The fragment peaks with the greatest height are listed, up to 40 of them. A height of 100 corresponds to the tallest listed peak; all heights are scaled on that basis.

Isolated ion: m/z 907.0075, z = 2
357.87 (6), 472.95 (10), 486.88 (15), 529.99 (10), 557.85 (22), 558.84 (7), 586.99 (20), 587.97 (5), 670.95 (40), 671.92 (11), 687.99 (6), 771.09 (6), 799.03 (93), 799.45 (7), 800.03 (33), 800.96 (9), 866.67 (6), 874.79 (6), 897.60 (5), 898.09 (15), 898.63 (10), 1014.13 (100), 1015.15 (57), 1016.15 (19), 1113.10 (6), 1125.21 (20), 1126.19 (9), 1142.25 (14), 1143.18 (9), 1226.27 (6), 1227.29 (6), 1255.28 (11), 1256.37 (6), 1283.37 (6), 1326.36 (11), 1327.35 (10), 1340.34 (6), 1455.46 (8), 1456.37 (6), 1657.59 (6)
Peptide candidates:
* [+229.1629]-QEAIQPGC[+57.0215]IGGPK[+229.1629] (high)
Modifications: a TMT 6/10/11-plex tag on the N-terminus, carbamidomethylation on C8 and a TMT 6/10/11-plex tag on K13
Elemental formula: C73[13C]8H135N19[15N]2O23S
Protein match: Collagen alpha-2(IV) chain (COL4A2, P08572)
Species: Homo sapiens
Residues the ladder does not order: P6-C8, P12-K13
Identified fragments: 472.95: y2; 486.88: b2; 529.99: y3 or a3; 557.85: b3; 558.84: b3 isotope; 586.99: y4; 587.97: y4 isotope; 670.95: b4; 671.92: b4 isotope; 771.09: a5; 799.03: b5; 897.60: parent-H2O++; 898.63: parent-NH3++; 1014.13: y8; 1015.15: y8 isotope; 1113.10: b8; 1125.21: y9-NH3; 1126.19: y9-NH3 isotope; 1142.25: y9; 1143.18: y9 isotope; 1226.27: b9; 1227.29: b9 isotope; 1255.28: y10; 1256.37: y10 isotope; 1283.37: b10; 1326.36: y11; 1327.35: y11 isotope; 1340.34: b11; 1455.46: y12; 1456.37: y12 isotope

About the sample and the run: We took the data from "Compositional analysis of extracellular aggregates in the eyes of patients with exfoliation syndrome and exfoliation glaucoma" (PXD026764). Source species: Homo sapiens. Recorded for this sample: material: lens capsule; fraction: 23% acetonitrile elution step. Protease for the digest: trypsin. For these measurements the instrument was Orbitrap Fusion and fragmentation was done by CID. Fragment tolerance: 0.5 m/z.